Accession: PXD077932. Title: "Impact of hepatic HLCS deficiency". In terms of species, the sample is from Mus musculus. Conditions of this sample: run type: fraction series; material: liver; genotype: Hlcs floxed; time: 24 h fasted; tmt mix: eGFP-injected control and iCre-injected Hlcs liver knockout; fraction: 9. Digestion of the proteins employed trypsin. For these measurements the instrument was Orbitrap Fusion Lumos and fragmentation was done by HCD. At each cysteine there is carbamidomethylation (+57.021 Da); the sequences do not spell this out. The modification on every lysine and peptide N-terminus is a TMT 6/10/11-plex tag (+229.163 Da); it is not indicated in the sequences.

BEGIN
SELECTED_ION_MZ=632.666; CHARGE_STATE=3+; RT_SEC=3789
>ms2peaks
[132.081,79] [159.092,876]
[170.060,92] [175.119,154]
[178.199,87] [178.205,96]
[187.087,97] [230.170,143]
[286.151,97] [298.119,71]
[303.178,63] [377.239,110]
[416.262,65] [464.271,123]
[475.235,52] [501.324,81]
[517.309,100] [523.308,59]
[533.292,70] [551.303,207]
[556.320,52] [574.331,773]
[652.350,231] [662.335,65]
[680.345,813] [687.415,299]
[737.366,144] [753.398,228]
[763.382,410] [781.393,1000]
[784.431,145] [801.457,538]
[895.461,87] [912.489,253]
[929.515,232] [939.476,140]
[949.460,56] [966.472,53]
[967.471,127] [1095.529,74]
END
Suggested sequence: FSSETWQNLGTLQR, 99%
Mods: only the fixed ones
Explained intensity: 89%
Bond coverage: 13 of 13
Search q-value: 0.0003
Source protein: Putative protein-lysine deacylase ABHD14B (Abhd14b, Q8VCR7)
Protein's organism: Mus musculus
Neutral mass: 1894.976 Da
Fragment annotation:
immonium W 159.092
y1 175.119
cleaved tag 230.170
y2-NH3 286.151
y2 303.178
b1 377.239
y3 416.262
b2 464.271
y4 517.309
a3 523.308
b3-H2O 533.292
b3 551.303
y5-H2O 556.320
y5 574.331
a4 652.350
b4-H2O 662.335
b4 680.345
y6 687.415
a5 753.398
b5-H2O 763.382
b5 781.393
y7-NH3 784.431
y7 801.457
y8-NH3 912.489
y8 929.515
a6 939.476
b6-H2O 949.460
b6 967.471
b7 1095.529